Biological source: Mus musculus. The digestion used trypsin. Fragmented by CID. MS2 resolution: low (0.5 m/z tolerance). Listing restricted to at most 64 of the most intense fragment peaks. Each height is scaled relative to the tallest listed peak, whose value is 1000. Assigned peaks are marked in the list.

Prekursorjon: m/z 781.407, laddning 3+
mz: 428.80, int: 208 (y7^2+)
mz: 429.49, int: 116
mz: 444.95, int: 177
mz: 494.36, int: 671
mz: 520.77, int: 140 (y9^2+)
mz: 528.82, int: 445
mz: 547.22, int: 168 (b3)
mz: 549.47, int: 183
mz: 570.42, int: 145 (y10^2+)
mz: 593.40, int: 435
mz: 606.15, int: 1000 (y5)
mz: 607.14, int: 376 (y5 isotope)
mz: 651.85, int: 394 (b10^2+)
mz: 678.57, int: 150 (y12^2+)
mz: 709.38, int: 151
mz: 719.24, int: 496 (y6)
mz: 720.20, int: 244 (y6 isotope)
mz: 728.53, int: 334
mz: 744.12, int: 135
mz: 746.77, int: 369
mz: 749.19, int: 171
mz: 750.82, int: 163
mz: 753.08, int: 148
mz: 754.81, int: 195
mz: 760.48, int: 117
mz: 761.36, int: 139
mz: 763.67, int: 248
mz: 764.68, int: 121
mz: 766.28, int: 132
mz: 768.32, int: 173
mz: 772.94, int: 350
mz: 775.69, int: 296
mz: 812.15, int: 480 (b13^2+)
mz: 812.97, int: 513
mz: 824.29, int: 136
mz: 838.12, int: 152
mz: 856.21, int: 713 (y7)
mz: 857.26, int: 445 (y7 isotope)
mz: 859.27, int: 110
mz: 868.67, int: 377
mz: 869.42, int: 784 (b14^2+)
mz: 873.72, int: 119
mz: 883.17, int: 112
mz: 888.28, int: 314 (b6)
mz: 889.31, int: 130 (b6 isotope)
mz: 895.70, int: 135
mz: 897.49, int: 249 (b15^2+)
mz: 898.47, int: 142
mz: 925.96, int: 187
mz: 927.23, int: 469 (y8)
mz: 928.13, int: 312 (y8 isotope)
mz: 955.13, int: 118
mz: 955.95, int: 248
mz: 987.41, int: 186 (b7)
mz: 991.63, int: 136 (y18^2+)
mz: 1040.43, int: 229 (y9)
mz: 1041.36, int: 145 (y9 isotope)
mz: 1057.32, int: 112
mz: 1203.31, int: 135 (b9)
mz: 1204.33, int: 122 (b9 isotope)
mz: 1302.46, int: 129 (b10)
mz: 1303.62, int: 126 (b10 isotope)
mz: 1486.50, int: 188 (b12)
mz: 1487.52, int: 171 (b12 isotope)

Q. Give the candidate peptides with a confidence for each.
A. [TMT6plex]-MVSPEDVSEVLAHIGTC[Carbamidomethyl]LR
Confidence in the match: very strong

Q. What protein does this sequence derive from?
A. F-actin-uncapping protein LRRC16A (Carmil1, Q6EDY6), residues 97 to 115.

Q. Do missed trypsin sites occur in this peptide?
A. The peptide contains none.

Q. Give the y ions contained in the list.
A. y5, y6, y7, y8, y9, y10, y12 and y18.